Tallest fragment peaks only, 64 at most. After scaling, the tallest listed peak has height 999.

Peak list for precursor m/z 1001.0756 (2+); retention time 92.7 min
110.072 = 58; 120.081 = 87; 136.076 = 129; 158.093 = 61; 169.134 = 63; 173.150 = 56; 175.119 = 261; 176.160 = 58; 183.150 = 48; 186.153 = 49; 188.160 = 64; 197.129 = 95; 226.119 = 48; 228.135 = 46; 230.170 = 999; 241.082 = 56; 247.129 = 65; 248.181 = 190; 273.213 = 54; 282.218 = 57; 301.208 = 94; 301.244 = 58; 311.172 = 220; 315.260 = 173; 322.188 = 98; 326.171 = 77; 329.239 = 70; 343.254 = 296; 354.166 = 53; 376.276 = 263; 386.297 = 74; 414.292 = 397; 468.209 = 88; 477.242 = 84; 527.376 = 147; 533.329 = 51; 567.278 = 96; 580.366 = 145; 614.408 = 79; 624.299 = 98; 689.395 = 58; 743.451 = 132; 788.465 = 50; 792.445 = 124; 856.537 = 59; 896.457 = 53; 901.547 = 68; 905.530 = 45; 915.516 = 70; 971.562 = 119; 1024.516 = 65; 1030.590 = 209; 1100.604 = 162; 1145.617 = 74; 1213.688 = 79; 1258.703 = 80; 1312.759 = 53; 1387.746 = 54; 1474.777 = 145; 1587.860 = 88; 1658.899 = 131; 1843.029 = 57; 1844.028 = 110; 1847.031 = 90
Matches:
  [TMT6plex]-LALSEIDEIVLVGGSTR, probability 99%
Chemical formula: C85[13C]4H154N21[15N]O29; Monoisotopic mass: 2000.1357 Da; Bond coverage: 12 of 16; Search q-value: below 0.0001; Observed mass: 2000.137 Da
Matched peaks: 158.093 is y1-NH3, 175.119 is y1, 230.170 is tag ion, 315.260 is a1, 343.254 is b1, 386.297 is a2, 414.292 is b2, 477.242 is y5, 527.376 is b3, 614.408 is b4, 689.395 is y7, 743.451 is b5, 788.465 is y8, 856.537 is b6, 901.547 is y9, 971.562 is b7, 1030.590 is y10, 1100.604 is b8, 1145.617 is y11, 1213.688 is b9, 1258.703 is y12, 1312.759 is b10, 1387.746 is y13, 1474.777 is y14, 1587.860 is y15, 1658.899 is y16

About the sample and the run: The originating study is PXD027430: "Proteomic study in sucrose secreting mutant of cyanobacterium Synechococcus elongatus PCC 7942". The specimen is from Synechococcus elongatus PCC 7942 = FACHB-805. Experimental condition: strain: PCC 7942. The protease here was trypsin. Instrument used: Q Exactive HF.